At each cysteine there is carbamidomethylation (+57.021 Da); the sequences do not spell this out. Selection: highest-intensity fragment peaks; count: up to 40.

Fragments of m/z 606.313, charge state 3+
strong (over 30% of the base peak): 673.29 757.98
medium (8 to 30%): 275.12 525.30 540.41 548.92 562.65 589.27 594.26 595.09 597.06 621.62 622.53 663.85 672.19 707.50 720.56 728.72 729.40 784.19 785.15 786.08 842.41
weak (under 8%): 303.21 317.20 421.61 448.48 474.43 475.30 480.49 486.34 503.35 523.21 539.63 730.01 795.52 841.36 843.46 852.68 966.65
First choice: [Delta:H(2)C(2)]-LYTSYGTYGFLHQIK
Reliability: medium
Observed mass: 1815.917 Da
Peak annotations: a2 (275.12), b2 (303.21), y7^2 (421.61), y8^2 (503.35), y4 (525.30), y11^2 (663.85), y12^2 (707.50), y13^2 (757.98), y7 (842.41), y7+i (843.46)

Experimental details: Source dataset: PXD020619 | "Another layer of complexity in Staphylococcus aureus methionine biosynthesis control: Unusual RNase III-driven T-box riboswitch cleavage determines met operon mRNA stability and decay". Sample organism: Staphylococcus aureus subsp. aureus str. Newman. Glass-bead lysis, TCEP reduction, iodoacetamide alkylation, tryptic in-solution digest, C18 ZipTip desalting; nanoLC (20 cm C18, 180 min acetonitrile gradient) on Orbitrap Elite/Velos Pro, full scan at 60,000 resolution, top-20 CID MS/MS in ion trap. Sample conditions: strain: Newman; material: cells; medium: chemically defined medium without methionine; treatment: methionine addition after methionine deprivation; dose: 10 mM methionine. Proteins were proteolysed with trypsin. Fragments were measured at unit resolution, so match them within 0.5 m/z.